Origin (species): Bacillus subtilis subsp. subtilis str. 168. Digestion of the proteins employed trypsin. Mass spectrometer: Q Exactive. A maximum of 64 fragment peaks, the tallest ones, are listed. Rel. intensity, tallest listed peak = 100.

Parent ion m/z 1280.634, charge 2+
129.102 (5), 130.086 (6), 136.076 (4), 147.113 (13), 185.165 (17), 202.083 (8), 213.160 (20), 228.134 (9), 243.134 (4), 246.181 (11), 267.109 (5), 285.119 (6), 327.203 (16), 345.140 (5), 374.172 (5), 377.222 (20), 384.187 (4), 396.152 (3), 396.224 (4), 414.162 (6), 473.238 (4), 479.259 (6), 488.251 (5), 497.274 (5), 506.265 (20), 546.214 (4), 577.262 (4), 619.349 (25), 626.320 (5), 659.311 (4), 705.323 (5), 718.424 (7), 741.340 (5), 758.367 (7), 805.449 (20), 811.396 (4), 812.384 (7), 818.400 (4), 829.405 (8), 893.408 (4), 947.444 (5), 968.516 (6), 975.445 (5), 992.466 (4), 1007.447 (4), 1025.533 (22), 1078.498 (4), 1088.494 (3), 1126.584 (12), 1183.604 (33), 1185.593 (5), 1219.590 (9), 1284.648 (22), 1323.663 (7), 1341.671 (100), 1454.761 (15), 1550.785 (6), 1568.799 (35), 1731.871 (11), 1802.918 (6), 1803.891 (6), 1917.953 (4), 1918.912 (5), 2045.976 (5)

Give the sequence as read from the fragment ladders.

Taking the precursor at m/z 1280.634 with its charge of 2+, we get a neutral mass of 2559.253 Da.

y ions: C-terminus first, starting mass water plus a proton (19.018):
y1 147.113: +128.095 = K
y2 246.181: +99.068 = V
y3 377.222: +131.041 = M
y4 506.265: +129.043 = E
y5 619.349: +113.084 = L/I
y6 718.424: +99.075 = V
y7 805.449: +87.025 = S
y8 968.516: +163.067 = Y
y9 1025.533: +57.017 = G
y10 1126.584: +101.051 = T
y11 1183.604: +57.020 = G
y12 1284.648: +101.044 = T
y13 1341.671: +57.023 = G
y14 1454.761: +113.090 = L/I
y15 1568.799: +114.038 = N
y16 1731.871: +163.072 = Y
y17 1802.918: +71.047 = A
MH+ minus the last y ion: 757.34 = unidentified residues

b ladder as read from the N-terminus, with a proton (1.007) as the base:
b2 213.160: +212.153 = a mass that would fit L/I + V
b3 327.203: +114.043 = N
b(n) 758.367: +431.164 = unidentified residues
b(n) 829.405: +71.038 = A
b(n) 992.466: +163.061 = Y
b(n) 1219.590: +227.124 = a mass that would fit A + R, or L/I + N, or Q + V

From these steps alone: <212.153>N<431.164>AYNLGTGTGYSVLEMVK. Leu and Ile weigh the same, so both are written L.

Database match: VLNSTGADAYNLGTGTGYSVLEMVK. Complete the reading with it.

VL weighs 212.152, for the gap of 212.153.
STGAD weighs 431.165, for the gap of 431.164.
Total: 2559.253 Da calculated, 2559.253 Da from the precursor.

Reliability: near certain, 99%
Identified fragments: [(147.11, "y1"), (246.18, "y2"), (377.22, "y3"), (506.27, "y4"), (619.35, "y5"), (718.42, "y6"), (805.45, "y7"), (968.52, "y8"), (1025.53, "y9"), (1126.58, "y10"), (1183.60, "y11"), (1284.65, "y12"), (1341.67, "y13"), (1454.76, "y14"), (1568.80, "y15"), (1731.87, "y16"), (1802.92, "y17"), (2045.98, "y20"), (213.16, "b2"), (327.20, "b3"), (758.37, "b8"), (829.41, "b9"), (992.47, "b10"), (1219.59, "b12"), (129.10, "y1-H2O"), (130.09, "y1-NH3"), (488.25, "y4-H2O"), (1323.66, "y13-H2O"), (1550.79, "y15-H2O"), (396.22, "b4-H2O"), (497.27, "b5-H2O"), (626.32, "b7-NH3"), (741.34, "b8-NH3"), (811.40, "b9-H2O"), (812.38, "b9-NH3"), (975.45, "b10-NH3"), (1088.49, "b11-H2O"), (185.17, "a2"), (202.08, "int NS"), (228.13, "int LN"), (243.13, "int LE"), (345.14, "int TGAD"), (374.17, "int LEM"), (136.08, "imm Y")]